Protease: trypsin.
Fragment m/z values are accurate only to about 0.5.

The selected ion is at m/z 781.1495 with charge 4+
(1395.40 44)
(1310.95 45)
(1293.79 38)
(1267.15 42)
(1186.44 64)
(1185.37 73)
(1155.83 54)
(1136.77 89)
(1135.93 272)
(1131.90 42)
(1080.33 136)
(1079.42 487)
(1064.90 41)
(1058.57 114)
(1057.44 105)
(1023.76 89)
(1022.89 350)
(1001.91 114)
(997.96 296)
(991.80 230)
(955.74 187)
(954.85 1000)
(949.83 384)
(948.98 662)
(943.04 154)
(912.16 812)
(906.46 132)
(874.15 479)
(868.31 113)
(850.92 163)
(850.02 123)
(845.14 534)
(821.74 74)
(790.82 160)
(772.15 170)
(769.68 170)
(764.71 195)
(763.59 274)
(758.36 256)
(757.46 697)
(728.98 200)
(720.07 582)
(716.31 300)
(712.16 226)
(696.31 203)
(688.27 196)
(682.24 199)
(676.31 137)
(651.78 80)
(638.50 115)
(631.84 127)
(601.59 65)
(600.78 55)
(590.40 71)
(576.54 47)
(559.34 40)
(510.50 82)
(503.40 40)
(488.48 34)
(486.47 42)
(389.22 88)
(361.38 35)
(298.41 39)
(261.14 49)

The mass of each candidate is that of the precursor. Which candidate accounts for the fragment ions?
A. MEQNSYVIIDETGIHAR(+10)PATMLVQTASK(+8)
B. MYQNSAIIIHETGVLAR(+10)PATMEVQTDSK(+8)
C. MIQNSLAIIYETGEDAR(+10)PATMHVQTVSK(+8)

Final answer: A, MEQNSYVIIDETGIHAR(+10)PATMLVQTASK(+8). How many b and y ions does each candidate match? 25 for A, 7 for B and 4 for C.

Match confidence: high, 99%
Ion assignments: 1057.44 (y10), 696.31 (y13 2+), 510.50 (y14 3+), 821.74 (y15 2+), 850.02 (y16 2+), 600.78 (y17 3+), 1022.89 (y19 2+), 682.24 (y19 3+), 1079.42 (y20 2+), 720.07 (y20 3+), 1135.93 (y21 2+), 757.46 (y21 3+), 1185.37 (y22 2+), 790.82 (y22 3+), 1267.15 (y23 2+), 845.14 (y23 3+), 874.15 (y24 3+), 912.16 (y25 3+), 954.85 (y26 3+), 261.14 (b2), 389.22 (b3), 503.40 (b4), 590.40 (b5)